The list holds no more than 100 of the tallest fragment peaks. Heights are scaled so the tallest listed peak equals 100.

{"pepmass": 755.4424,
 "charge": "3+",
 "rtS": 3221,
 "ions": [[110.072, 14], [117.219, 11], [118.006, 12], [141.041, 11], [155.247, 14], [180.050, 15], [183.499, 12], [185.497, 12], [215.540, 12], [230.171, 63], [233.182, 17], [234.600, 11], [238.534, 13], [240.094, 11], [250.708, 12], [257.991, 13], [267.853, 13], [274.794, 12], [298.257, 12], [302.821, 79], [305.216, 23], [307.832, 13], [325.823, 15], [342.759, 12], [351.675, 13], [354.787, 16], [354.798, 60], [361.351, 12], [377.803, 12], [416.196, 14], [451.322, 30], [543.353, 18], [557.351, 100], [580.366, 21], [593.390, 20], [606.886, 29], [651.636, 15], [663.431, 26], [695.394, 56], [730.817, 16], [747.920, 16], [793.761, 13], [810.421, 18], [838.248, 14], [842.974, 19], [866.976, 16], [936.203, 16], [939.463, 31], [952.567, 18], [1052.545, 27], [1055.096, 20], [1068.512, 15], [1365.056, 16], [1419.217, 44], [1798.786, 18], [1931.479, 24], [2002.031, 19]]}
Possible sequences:
#1 [TMTpro]-K[TMTpro]FTQVLEDDEK[TMTpro], probability 0.99
Modified residues: a TMTpro tag on the N-terminus, a TMTpro tag on K1 and a TMTpro tag on K11 | Precursor mass error: +7.6 ppm | Explained intensity: 31% | Backbone bonds with an ion: 7 of 10 | From protein: Sister chromatid cohesion protein PDS5 homolog B (Pds5b, Q4VA53) | Residues: 548-558 | Organism: Mus musculus | Precursor neutral mass: 2263.305 Da
Interpreted peaks:
y1: 451.322
y2: 580.366
y3: 695.394
y4: 810.421
y5: 939.463
y6: 1052.545
b4++: 557.351
b5++: 606.886
b6++: 663.431
b9++: 842.974
whole tag: 305.216

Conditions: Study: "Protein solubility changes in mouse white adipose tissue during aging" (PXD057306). The origin of the sample is Mus musculus. Experimental condition: run type: fraction series; material: white adipose tissue; fraction: basic pH reverse phase fraction 34. Cleavage enzyme: trypsin. Instrument: Q Exactive HF (fragmentation by HCD).